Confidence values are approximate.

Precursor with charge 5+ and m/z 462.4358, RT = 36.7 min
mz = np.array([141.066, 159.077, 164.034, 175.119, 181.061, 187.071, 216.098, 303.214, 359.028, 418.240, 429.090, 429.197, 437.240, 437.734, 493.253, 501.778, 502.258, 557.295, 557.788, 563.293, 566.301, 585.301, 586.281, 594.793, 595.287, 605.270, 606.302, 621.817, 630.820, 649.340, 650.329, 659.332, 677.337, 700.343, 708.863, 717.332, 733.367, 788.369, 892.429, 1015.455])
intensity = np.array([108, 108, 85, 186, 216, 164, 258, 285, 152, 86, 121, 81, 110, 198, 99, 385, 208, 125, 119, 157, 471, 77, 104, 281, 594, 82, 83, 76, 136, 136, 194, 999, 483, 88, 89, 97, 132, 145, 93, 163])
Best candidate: SQGGPHLSGAVGEEIRPSMN(+0.98)RK (prob. 0.90)
Modified residues: deamidation on N20 | Error: +1.6 ppm | Matched intensity: 59% | Bonds covered: 10 of 21 | Taxon: Homo sapiens | Observed mass: 2307.143 Da | Residues the ladder does not order: S1-Q2, G3-L7, S8-A10, I15-R16, P17-M19, R21-K22
Matched peaks: internal-GE-CO (159.077), internal-GE (187.071), b2 (216.098), y2 (303.214), y3 (418.240), internal-GEEI (429.197), y8 2+ (501.778), y9-H2O 2+ (557.295), y9-NH3 2+ (557.788), internal-PHLSGA (563.293), y9 2+ (566.301), y10-H2O 2+ (621.817), y10 2+ (630.820), a7 (649.340), y11-H2O 2+ (650.329), y11 2+ (659.332), b7 (677.337), y12 2+ (708.863), y6 (733.367), b10 (892.429)

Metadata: The sample was taken from Homo sapiens. Proteolytic enzyme: trypsin. The method of fragmentation was HCD.